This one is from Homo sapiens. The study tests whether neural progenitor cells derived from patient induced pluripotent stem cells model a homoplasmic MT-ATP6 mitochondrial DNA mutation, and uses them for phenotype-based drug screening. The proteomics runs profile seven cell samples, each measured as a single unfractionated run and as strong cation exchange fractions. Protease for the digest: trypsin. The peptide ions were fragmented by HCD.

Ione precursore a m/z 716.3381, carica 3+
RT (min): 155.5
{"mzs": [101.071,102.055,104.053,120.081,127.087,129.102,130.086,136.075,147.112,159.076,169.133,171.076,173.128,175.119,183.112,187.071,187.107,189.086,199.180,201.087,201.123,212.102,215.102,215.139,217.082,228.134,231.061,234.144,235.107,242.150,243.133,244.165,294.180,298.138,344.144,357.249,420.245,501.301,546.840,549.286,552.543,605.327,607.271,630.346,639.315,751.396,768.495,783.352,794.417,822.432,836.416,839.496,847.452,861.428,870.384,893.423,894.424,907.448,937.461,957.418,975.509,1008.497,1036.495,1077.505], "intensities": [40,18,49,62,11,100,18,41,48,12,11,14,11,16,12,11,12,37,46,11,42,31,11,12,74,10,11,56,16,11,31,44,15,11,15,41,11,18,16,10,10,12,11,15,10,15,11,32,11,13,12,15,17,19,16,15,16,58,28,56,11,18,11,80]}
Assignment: SEFKLEIDDLSSSM(+15.99)ESVSK
Confidence: 0.99
PTMs: oxidation on M14; Molecular formula: C90H147N21O37S; Precursor error: -2.9 ppm; Explained intensity: 48%; Bonds covered: 11 of 18; Species: Homo sapiens; Precursor neutral mass: 2145.992 Da
Interpreted peaks: 102.055 = E immonium; 104.053 = M immonium; 120.081 = F immonium; 129.102 = y1-H2O; 130.086 = y1-NH3; 147.112 = y1; 189.086 = a2; 217.082 = b2; 234.144 = y2; 344.144 = int IDD; 420.245 = y4; 549.286 = y5; 605.327 = b5; 639.315 = b11++; 783.352 = y7; 847.452 = b7; 870.384 = y8; 893.423 = y9-CH4SO; 894.424 = y9-CH4SO isotope; 957.418 = y9; 1077.505 = b9